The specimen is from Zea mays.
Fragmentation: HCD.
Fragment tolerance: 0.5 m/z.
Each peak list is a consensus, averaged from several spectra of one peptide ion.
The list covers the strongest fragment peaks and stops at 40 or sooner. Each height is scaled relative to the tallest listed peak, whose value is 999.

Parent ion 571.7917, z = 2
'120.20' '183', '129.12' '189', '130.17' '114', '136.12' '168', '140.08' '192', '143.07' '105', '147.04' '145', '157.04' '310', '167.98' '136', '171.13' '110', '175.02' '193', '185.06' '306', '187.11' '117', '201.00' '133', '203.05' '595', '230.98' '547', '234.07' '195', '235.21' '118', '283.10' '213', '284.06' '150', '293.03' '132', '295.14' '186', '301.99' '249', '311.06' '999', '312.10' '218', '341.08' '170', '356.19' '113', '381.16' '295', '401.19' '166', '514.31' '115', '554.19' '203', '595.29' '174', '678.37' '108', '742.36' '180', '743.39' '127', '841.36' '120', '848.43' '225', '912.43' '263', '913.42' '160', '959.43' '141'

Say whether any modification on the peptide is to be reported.
Yes. Present: oxidation on M5.

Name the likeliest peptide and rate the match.
1) TEAVM[+15.9949]TIFSK: 0.99

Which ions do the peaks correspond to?
147.04  y1
234.07  y2
381.16  y3
595.29  y5
742.36  y6
841.36  y7
912.43  y8
230.98  b2
301.99  b3
401.19  b4
129.12  y1-H2O
203.05  a2
913.42  y8 iso1

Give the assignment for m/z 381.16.
m/z: 381.16 | Ion: y3 | Description: the last 3 residues (FSK), charge 1+

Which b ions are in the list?
b2, b3 and b4.

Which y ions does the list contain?
y1, y2, y3, y5, y6, y7 and y8.